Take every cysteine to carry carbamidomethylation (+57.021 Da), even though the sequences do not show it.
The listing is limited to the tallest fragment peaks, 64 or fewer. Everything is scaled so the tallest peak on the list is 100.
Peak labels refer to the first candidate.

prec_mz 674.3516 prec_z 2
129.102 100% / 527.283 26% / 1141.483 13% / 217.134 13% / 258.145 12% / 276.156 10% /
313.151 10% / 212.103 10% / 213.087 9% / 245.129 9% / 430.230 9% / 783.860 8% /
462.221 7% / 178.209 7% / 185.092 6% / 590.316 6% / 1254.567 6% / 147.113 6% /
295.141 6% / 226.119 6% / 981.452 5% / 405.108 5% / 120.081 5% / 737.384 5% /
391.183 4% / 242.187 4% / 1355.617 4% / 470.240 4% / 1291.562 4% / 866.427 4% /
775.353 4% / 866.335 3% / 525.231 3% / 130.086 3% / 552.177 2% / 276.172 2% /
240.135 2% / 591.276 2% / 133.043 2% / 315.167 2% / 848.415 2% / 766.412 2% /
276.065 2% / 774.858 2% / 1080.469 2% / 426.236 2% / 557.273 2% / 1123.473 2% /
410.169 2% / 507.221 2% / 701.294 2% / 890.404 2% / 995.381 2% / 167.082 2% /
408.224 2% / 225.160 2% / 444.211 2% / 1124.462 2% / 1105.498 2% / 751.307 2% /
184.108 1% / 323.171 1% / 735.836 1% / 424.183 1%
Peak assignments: -
Proposed peptide: no peptide assigned
Neutral mass: 1346.689 Da

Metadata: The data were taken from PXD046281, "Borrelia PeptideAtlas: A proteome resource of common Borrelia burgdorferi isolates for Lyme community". The sample was taken from Borreliella burgdorferi. Sample details: run type: fraction series; strain: B31-5A4; extract: total proteome, high pH reversed-phase fractionation; fraction: fraction 10.